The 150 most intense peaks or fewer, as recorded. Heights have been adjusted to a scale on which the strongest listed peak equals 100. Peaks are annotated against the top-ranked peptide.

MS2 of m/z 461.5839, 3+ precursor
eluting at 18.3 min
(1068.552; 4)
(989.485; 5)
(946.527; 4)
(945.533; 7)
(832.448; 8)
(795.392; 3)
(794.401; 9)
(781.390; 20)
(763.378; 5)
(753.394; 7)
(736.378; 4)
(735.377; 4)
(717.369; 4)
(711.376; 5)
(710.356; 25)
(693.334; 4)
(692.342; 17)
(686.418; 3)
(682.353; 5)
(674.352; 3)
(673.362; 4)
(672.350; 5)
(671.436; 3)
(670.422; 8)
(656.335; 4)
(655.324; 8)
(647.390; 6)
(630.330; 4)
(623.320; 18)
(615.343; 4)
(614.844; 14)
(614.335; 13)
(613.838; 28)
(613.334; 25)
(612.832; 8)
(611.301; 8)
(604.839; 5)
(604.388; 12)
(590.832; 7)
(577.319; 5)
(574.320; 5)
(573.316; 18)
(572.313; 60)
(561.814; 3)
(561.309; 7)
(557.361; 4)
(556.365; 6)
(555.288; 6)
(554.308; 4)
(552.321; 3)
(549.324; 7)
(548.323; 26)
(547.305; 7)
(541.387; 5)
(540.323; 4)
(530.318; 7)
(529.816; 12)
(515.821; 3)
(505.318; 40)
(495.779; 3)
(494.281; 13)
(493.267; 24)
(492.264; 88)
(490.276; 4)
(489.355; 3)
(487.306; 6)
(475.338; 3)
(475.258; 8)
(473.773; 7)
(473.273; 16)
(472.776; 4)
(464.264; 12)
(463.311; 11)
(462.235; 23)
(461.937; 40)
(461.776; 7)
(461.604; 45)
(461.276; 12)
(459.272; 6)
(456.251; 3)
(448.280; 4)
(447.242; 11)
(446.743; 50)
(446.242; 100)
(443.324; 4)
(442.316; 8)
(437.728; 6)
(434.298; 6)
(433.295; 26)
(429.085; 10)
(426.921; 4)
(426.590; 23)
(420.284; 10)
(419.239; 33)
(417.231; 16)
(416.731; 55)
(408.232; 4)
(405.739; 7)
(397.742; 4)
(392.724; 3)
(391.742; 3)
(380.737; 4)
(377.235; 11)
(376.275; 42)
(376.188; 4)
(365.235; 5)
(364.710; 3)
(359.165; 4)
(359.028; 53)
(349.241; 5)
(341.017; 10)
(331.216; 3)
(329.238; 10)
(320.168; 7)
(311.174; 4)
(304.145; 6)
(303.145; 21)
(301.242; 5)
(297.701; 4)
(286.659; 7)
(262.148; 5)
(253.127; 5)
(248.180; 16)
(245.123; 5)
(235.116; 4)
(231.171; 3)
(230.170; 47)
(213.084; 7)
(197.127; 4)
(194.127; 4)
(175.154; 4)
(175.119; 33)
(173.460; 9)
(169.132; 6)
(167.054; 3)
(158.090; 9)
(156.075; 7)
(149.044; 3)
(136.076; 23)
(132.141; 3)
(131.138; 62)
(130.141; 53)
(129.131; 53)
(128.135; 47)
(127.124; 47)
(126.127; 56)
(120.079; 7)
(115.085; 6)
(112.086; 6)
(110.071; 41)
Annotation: y1 = 175.119 | y2 = 262.148 | y3 = 376.188 | y4 = 475.258 | y5 = 572.313 | y5++ = 286.659 | y6++ = 364.710 | y7++ = 446.242 | b1 = 377.235 | b2 = 492.264 | b3 = 655.324 | b7++ = 561.309 | y1-NH3 = 158.090 | y2-NH3 = 245.123 | y3-NH3 = 359.165 | y5-H2O = 554.308 | y5-NH3 = 555.288 | y6-NH3 = 711.376 | y7-NH3++ = 437.728 | y8-NH3 = 989.485 | b4-NH3 = 794.401 | a1 = 349.241 | a2 = 464.264 | immonium R-NH3 = 112.086 | immonium F = 120.079 | immonium Y = 136.076 | cleaved tag = 230.170 | reporter = 126.127 | reporter = 127.124 | reporter = 128.135 | reporter = 129.131 | reporter = 130.141 | reporter = 131.138 | reporter isotope = 132.141 | cleaved tag isotope = 231.171 | y7++ isotope = 446.743 | y7++ 2nd isotope = 447.242 | b2 isotope = 493.267 | b7++ isotope = 561.814 | y5 isotope = 573.316 | y5 2nd isotope = 574.320
Call: [TMT6plex]-FDYRPVNSR, probability 99%
PTMs: a TMT 6/10/11-plex tag on the N-terminus
Formula: C59[13C]4H96N17[15N]O17
Theoretical neutral mass: 1381.7305 Da
Precursor mass error: -0.5 ppm
Cleavages seen: 8 of 8
Stretches of unproven order: none

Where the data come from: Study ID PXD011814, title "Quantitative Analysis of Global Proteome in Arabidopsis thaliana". The sample derives from Arabidopsis thaliana. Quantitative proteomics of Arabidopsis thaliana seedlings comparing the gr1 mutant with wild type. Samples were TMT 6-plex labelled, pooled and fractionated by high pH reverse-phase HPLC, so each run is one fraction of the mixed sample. The peptides come from proteins digested with trypsin. Data were collected with HCD fragmentation on Q Exactive.